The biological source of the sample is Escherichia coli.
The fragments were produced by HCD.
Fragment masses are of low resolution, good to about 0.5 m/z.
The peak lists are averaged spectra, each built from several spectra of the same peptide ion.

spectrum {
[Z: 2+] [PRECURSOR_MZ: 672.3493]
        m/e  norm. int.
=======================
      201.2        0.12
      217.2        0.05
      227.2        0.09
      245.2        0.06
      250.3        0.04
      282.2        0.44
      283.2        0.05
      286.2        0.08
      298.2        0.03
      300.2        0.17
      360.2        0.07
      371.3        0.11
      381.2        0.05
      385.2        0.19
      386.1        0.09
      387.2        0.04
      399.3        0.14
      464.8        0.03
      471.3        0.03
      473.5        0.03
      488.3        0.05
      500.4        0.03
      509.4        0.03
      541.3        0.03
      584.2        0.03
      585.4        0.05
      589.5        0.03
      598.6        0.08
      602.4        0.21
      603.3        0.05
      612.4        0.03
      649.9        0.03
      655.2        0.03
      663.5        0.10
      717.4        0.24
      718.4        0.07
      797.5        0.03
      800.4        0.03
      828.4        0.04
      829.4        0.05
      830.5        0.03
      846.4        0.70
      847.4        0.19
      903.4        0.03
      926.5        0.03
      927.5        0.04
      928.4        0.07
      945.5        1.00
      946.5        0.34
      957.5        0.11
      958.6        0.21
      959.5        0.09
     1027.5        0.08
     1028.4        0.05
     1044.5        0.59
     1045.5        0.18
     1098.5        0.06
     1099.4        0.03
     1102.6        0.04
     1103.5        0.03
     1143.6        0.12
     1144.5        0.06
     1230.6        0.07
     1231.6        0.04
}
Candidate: LSVVVEDNQGQR (prob. 99%)
Mods: none | Share of listed intensity explained: 77% | Backbone bonds with an ion: 9 of 11
Annotation: 201.2 b2; 282.2 b3-H2O; 286.2 y2-NH3; 300.2 b3; 360.2 y3; 371.3 a4; 381.2 b4-H2O; 399.3 b4; 471.3 y4-NH3; 488.3 y4; 584.2 y5-H2O; 585.4 y5-NH3; 602.4 y5; 603.3 y5 isotope; 663.5 parent-H2O++; 717.4 y6; 718.4 y6 isotope; 828.4 y7-H2O; 829.4 y7-NH3; 830.5 y7-NH3 isotope; 846.4 y7; 847.4 y7 isotope; 927.5 y8-H2O; 928.4 y8-NH3; 945.5 y8; 946.5 y8 isotope; 1027.5 y9-NH3; 1028.4 y9-NH3 isotope; 1044.5 y9; 1045.5 y9 isotope; 1143.6 y10; 1144.5 y10 isotope; 1230.6 y11; 1231.6 y11 isotope